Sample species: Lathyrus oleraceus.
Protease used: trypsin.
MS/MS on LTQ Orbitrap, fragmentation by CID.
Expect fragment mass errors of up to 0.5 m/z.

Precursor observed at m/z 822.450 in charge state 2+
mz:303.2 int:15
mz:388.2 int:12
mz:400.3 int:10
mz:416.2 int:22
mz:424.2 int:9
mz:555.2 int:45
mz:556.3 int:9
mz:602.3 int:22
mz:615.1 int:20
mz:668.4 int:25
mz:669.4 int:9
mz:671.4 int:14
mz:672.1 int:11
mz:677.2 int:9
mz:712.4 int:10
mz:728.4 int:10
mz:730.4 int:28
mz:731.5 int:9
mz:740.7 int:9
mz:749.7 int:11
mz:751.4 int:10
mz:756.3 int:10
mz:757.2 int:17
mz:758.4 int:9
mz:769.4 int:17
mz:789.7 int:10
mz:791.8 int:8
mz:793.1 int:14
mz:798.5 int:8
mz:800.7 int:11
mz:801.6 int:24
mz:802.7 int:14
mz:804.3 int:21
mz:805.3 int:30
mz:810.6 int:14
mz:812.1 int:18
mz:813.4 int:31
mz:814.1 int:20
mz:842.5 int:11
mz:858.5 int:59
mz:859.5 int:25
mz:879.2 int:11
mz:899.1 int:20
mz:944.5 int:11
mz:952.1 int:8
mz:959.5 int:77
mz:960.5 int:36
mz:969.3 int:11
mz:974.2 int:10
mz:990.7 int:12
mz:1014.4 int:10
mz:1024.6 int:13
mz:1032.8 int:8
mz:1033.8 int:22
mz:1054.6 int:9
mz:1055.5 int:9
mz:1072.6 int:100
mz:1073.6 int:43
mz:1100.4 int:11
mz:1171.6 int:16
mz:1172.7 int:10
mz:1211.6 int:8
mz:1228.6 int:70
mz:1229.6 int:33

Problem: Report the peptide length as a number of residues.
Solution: Its length is 16 residues.

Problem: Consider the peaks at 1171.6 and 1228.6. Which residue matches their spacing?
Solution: Subtraction gives 57.0, which matches the residue mass of glycine (G) (57.0).

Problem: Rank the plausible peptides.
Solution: MGNIGVLTGAQGEIRK, 99%

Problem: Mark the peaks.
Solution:
1072.6 → y10
959.5 → y9
1228.6 → y12
858.5 → y8
555.2 → b6-NH3
1073.6 → y10 M+1
960.5 → y9 M+1
1229.6 → y12 M+1
813.4 → precursor-H2O++
730.4 → y6
668.4 → b7-NH3
859.5 → y8 M+1
602.3 → y5
416.2 → y3 or b4
769.4 → b8-NH3
1171.6 → y11
303.2 → y2
671.4 → y13++
1024.6 → b11-H2O
388.2 → a4
728.4 → y14++
1172.7 → y11 M+1
1055.5 → y10-NH3
669.4 → b7-NH3 M+1
556.3 → b6-NH3 M+1
731.5 → y6 M+1
1054.6 → y10-H2O
1211.6 → y12-NH3 or b13-NH3